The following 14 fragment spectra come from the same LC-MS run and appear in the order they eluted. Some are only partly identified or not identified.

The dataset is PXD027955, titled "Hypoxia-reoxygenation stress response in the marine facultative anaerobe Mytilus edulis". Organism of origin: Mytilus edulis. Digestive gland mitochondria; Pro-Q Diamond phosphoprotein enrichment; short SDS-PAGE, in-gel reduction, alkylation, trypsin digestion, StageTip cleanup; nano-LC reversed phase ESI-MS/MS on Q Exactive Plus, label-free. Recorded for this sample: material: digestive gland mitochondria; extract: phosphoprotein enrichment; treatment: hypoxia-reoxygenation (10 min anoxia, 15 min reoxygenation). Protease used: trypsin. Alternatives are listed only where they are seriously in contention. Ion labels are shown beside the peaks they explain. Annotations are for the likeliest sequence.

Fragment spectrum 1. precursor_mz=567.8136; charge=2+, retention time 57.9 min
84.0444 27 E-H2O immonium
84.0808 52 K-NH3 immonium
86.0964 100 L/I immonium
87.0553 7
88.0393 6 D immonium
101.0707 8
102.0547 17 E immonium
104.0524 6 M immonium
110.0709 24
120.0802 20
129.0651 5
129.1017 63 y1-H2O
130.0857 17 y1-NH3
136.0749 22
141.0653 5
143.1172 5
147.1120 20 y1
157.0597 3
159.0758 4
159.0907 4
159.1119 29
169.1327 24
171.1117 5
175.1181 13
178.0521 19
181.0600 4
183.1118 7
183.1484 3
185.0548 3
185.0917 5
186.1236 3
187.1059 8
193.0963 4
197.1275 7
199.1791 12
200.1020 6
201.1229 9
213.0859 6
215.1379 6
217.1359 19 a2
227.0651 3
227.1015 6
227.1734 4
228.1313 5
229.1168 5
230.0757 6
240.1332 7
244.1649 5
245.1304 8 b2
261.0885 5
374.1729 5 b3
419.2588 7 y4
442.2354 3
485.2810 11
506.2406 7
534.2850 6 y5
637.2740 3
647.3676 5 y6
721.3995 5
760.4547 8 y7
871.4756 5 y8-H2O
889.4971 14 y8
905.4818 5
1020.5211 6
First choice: IMELIDSGKK as its M+1 isotope
How sure: firm, 99%
Lower-ranked matches: none

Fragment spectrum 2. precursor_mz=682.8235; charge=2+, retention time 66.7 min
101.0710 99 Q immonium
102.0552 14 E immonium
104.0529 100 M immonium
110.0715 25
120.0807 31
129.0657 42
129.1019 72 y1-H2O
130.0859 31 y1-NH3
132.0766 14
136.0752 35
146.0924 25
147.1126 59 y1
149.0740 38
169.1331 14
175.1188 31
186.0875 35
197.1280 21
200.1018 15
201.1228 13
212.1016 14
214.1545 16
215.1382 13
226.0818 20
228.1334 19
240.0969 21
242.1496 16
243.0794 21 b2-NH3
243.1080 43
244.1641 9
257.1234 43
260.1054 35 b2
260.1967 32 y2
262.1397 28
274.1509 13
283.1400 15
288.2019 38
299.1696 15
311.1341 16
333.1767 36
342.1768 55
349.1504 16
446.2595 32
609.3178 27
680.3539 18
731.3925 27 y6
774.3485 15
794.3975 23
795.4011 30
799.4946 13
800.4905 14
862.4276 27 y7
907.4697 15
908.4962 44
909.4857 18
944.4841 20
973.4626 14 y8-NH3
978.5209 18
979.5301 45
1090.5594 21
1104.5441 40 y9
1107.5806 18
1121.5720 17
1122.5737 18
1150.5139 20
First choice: MQNQMDNLELK as its M+1 isotope
How sure: firm, 99%
Lower-ranked matches: none

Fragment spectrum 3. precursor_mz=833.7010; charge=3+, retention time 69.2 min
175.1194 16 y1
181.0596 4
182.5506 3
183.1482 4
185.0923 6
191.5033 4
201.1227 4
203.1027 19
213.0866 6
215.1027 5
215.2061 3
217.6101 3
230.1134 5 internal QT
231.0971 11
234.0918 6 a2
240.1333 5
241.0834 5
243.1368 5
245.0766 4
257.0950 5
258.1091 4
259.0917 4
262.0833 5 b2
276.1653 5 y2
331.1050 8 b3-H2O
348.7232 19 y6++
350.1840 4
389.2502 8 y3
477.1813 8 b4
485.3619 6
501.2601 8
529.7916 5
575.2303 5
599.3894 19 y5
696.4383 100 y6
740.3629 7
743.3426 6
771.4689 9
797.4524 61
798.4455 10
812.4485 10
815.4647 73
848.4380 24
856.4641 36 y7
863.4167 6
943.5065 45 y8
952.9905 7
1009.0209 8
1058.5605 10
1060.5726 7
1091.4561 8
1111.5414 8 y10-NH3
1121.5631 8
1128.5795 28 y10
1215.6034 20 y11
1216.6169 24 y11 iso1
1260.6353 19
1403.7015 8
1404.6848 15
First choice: C[Carbamidomethyl]TSQQTC[Carbamidomethyl]SSGWSGQSC[Carbamidomethyl]PPIITR as its M+1 isotope
How sure: firm, 98%
Lower-ranked matches: none

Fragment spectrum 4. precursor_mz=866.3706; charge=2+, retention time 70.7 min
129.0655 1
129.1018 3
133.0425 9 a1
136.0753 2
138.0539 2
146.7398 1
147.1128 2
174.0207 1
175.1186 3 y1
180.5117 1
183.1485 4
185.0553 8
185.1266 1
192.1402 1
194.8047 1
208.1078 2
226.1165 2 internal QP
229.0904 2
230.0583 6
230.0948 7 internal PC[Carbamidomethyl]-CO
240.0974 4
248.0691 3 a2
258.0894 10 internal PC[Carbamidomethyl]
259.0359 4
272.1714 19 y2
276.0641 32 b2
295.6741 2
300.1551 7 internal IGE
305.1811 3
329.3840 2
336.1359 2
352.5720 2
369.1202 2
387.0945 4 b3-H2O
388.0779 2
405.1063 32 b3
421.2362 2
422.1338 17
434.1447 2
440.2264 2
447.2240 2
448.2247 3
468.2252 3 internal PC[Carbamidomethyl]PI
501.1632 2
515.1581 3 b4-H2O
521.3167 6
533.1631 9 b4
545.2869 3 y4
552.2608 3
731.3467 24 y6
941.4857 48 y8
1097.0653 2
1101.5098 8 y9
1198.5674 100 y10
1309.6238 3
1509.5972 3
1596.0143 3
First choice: C[Carbamidomethyl]DEQPC[Carbamidomethyl]PIGEC[Carbamidomethyl]IPR as its M+1 isotope
How sure: firm, 99%
Lower-ranked matches: none

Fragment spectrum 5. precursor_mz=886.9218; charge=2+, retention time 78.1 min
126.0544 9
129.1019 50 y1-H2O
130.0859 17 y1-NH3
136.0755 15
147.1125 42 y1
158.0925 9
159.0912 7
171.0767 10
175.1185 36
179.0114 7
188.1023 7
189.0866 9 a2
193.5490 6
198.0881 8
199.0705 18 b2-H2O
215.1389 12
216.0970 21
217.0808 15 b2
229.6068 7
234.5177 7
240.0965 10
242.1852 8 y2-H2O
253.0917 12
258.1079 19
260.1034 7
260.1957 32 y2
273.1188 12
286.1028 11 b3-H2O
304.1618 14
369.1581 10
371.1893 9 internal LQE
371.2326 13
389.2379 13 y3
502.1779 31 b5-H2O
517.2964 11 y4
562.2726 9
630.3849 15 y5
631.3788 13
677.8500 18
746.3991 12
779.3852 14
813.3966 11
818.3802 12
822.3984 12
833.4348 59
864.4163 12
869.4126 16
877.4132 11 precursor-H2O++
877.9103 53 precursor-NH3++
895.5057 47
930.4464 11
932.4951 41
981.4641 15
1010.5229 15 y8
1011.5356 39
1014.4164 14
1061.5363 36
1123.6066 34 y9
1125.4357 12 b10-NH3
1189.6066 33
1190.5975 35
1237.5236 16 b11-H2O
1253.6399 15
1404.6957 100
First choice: ESSDTELDHQLQELK as its M+1 isotope
How sure: firm, 99%
Lower-ranked matches: none

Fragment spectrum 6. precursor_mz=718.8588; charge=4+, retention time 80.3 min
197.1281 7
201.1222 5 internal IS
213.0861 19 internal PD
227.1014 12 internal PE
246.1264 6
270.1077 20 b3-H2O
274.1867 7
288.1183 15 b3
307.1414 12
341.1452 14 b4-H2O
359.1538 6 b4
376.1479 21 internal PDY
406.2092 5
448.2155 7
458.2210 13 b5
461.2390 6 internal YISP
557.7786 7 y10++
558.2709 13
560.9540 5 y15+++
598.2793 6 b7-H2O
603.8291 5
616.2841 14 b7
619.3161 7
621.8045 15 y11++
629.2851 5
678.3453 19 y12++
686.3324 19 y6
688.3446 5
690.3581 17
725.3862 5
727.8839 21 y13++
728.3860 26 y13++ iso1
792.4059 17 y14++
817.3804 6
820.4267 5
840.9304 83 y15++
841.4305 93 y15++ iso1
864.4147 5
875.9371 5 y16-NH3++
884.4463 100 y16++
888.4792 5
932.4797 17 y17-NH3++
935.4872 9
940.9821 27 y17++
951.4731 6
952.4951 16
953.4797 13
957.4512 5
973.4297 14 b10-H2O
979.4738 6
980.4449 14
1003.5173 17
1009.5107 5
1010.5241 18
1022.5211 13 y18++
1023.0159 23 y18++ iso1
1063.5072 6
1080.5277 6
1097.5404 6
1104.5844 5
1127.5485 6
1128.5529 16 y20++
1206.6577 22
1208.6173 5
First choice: ADTAVGTPDYISPEVLQSQGRPGHYGR as its M+1 isotope
How sure: firm, 99%
Lower-ranked matches: none

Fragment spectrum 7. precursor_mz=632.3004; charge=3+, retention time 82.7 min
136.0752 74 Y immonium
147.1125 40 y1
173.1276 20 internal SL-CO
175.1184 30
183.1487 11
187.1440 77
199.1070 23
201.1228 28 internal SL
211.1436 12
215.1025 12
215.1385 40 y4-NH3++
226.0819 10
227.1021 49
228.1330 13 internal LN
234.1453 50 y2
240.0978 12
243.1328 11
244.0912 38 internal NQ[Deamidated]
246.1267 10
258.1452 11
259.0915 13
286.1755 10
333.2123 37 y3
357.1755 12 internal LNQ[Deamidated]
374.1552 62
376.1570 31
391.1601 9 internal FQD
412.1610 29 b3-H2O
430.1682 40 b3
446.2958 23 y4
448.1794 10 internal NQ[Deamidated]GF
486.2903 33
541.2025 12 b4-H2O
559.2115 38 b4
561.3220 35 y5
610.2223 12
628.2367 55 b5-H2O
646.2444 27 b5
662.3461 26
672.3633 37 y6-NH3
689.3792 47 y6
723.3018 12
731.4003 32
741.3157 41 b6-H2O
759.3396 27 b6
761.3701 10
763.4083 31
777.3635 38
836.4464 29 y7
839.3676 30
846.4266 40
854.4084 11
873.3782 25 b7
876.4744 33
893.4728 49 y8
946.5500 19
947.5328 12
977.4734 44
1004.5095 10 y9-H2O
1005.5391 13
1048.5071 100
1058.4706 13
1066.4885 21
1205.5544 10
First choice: EYHESLNQ[Deamidated]GFQDIVSK
How sure: tentative, 40%
Lower-ranked matches: EYHESLNQGFQDIVSK as its M+1 isotope (speculative, 35%); EYHESLN[Deamidated]QGFQDIVSK (speculative, 15%)
A deamidated peptide is hard to tell from a heavier isotope of the unmodified one.

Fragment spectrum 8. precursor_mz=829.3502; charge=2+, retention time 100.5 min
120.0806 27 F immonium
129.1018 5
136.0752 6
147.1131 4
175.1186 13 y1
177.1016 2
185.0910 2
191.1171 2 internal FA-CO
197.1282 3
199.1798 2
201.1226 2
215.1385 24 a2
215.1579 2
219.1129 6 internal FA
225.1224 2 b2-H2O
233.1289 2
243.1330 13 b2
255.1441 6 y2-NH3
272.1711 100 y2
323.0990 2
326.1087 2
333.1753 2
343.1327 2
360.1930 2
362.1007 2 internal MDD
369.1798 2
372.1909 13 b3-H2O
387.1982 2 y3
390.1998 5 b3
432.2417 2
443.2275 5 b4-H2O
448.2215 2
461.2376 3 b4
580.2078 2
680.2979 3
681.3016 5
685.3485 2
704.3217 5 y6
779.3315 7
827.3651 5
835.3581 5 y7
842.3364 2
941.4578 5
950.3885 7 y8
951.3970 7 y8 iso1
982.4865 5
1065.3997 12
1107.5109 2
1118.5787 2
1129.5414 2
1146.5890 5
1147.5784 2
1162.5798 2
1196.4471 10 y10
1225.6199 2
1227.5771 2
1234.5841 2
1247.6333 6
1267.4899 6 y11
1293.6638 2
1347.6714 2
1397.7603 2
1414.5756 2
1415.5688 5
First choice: EIFAMDDMSETDPR as its M+1 isotope
How sure: firm, 99%
Lower-ranked matches: none

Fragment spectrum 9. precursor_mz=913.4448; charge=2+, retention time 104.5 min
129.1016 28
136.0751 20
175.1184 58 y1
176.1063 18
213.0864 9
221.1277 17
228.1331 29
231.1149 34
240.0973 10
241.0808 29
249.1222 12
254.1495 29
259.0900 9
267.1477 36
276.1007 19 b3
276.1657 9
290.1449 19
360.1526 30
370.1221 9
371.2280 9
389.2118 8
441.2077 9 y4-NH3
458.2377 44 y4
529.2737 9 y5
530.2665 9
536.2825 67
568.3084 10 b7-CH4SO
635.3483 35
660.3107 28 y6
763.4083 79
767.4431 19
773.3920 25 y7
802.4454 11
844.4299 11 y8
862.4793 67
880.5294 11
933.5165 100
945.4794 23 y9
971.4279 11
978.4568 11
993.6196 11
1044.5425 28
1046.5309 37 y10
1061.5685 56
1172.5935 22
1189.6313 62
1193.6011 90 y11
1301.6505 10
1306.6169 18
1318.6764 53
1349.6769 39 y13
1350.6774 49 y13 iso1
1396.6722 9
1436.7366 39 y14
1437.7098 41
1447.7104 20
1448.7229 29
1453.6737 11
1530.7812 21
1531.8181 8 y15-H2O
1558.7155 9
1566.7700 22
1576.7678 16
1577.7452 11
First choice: AGM[Oxidation]LSGVFTTAIMAPGER as its M+1 isotope
How sure: good, 90%
Lower-ranked matches: none

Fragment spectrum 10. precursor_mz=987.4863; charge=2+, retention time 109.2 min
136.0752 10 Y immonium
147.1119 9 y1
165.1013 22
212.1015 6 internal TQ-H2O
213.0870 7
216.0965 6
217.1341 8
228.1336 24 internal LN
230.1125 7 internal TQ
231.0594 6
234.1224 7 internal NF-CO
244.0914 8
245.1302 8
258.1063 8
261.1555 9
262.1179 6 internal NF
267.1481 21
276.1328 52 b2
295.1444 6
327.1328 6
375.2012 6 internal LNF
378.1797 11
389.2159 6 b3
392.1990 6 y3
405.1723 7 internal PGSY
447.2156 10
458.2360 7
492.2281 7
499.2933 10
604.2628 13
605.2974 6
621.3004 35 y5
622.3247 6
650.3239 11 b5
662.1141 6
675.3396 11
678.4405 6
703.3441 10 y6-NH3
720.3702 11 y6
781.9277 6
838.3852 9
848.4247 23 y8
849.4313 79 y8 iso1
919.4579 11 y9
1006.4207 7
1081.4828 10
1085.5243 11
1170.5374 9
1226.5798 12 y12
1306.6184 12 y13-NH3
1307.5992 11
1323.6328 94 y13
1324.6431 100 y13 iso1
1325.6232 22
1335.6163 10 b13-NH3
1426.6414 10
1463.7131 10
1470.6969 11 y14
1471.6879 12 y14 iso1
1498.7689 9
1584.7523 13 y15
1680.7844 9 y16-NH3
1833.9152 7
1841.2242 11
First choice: FQLNFPGSYAGAVTQNMK as its M+1 isotope
How sure: firm, 99%
Lower-ranked matches: none

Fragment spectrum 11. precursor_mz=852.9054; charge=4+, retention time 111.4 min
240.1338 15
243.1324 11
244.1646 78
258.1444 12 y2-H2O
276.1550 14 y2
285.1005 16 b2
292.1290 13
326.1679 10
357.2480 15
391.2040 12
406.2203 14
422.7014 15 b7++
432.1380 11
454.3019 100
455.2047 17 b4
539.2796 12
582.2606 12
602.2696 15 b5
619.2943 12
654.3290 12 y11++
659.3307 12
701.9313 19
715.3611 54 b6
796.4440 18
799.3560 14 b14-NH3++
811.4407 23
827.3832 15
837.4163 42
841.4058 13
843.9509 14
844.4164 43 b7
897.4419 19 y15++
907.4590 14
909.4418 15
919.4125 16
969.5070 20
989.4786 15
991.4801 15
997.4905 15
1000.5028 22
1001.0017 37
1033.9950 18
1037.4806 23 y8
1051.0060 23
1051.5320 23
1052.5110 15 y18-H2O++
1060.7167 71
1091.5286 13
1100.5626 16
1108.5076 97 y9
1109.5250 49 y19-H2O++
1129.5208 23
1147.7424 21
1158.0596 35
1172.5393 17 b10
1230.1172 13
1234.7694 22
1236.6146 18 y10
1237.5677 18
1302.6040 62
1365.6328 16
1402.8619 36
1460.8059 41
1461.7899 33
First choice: HM[Oxidation]VAFIEQEANEKAEEIDAKAEEEFNIEK as its M+1 isotope
How sure: good, 85%
Lower-ranked matches: something unlisted (speculative, 15%)

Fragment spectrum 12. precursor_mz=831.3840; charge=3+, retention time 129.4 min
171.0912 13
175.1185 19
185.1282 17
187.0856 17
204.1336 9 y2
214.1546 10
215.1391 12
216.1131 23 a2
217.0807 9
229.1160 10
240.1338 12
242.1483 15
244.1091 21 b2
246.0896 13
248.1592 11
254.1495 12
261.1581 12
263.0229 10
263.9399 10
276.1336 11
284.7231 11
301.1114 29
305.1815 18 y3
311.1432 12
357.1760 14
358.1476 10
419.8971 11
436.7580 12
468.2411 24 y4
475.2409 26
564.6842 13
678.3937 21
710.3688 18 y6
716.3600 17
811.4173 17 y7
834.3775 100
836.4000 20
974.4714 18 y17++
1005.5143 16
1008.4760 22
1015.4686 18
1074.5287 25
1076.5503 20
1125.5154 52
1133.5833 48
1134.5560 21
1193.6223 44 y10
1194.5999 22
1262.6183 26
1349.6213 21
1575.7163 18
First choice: GWGWGGVVSDHC[Carbamidomethyl]PVWTELYTGK as its M+1 isotope
How sure: good, 90%
Lower-ranked matches: none

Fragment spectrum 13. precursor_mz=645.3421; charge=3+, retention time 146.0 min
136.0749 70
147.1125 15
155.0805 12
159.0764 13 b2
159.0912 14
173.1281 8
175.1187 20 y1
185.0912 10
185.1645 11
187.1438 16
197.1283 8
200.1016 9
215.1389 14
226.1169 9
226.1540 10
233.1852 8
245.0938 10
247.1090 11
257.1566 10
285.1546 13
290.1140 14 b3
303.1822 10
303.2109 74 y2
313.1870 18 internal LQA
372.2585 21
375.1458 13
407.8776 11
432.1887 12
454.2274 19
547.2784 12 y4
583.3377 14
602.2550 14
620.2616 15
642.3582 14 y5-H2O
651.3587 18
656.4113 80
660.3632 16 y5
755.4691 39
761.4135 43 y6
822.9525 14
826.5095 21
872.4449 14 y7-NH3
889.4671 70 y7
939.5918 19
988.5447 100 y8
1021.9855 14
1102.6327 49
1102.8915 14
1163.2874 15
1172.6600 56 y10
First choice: SAMETLQALVQTLEDKR as its M+1 isotope
How sure: good, 95%
Lower-ranked matches: none

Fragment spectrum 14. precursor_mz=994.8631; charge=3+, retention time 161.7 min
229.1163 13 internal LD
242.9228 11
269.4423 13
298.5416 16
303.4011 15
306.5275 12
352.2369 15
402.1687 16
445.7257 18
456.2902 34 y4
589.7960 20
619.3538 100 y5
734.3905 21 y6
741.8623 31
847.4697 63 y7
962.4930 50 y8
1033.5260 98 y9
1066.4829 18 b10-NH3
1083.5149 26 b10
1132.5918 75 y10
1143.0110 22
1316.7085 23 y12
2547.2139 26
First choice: NPNSELNINSLLDGLAALVADLDYPAIR as its M+1 isotope
How sure: good, 85%
Lower-ranked matches: something unlisted (speculative, 15%)